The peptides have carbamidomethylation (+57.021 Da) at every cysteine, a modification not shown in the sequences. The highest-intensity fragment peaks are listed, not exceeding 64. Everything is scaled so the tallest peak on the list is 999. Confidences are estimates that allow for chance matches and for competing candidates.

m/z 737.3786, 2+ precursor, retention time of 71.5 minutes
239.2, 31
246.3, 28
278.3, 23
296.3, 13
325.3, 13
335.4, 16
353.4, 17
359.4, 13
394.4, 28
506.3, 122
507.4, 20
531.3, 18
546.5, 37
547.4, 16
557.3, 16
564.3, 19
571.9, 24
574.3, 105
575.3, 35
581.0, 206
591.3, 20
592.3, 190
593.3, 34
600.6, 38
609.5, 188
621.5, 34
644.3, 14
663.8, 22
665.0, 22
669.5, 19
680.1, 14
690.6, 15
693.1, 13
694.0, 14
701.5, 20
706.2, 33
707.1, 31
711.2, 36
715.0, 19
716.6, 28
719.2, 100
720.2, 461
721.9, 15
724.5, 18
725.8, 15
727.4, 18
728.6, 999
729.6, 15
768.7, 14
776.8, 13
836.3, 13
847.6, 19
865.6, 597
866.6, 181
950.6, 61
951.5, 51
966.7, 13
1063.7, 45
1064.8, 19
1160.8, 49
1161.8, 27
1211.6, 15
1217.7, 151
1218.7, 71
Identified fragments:
246.3,y(2) +GR[+14.0157]
506.3,y(4) +FL
621.5,y(5) +D
865.6,y(7) +PF
1063.7,y(9) +PT
1160.8,y(10) +P
581.0,y(10)²⁺
1217.7,y(11) +G
571.9,y(10)-H2O²⁺
600.6,y(11)-H2O²⁺
239.2,b(2)-H2O
394.4,b(4)-NH3
591.3,b(6)-H2O
592.3,b(6)-NH3
950.6,b(9)-H2O
609.5,b(6) or y(11)²⁺
728.6,prec-H2O²⁺
507.4,y(4)+i
593.3,b(6)-NH3+i
866.6,y(7)+i
1064.8,y(9)+i
1161.8,y(10)+i
1218.7,y(11)+i
Candidate sequences:
  QQGPPTPFDFLGR[+14.0157] (99%)
Modified residues: methylation on R13
Monoisotopic mass: 1472.7412 Da
Share of listed intensity explained: 69%
Cleavages seen: 7 of 12
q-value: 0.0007
Observed mass: 1472.743 Da
Stretches of unproven order: P5-T6, P7-F8, F10-L11, G12-R13

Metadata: Origin (species): Homo sapiens. Recorded for this sample: material: colon tumour tissue, pooled from 10 patients; clinical group: colorectal cancer stage II and III. Enzymatic digestion was performed using trypsin. Acquisition details: instrument LTQ Orbitrap Velos, fragmentation CID. MS2 resolution: low (0.5 m/z tolerance).